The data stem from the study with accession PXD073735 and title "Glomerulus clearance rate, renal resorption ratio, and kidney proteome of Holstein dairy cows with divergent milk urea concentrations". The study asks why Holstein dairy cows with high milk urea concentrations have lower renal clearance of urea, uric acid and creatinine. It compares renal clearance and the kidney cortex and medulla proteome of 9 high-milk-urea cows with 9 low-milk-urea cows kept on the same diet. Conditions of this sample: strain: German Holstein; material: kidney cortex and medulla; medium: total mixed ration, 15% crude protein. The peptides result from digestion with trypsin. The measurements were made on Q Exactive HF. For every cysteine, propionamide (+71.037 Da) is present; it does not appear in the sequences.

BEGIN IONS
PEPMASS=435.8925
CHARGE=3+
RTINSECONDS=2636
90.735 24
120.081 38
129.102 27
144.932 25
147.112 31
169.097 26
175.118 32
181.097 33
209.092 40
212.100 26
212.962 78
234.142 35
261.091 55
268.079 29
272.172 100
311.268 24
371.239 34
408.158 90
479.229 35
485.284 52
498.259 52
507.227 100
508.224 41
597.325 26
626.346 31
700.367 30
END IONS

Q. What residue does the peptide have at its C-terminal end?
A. R, arginine.

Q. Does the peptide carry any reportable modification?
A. Yes, it bears oxidation on P1 and oxidation on M2.

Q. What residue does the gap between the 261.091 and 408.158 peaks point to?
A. It works out to 147.067, which fits phenylalanine (F) (residue mass 147.068).

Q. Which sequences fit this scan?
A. P(+15.99)M(+15.99)FVVNTNVPR (90%)

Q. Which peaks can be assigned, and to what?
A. b4 = 507.227; y2 = 272.172; b3 = 408.158; b2 = 261.091; y4 = 485.284; Imm-F = 120.081; a4 = 479.229; y3 = 371.239; y1 = 175.118; y6 = 700.367

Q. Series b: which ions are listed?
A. b2, b3 and b4.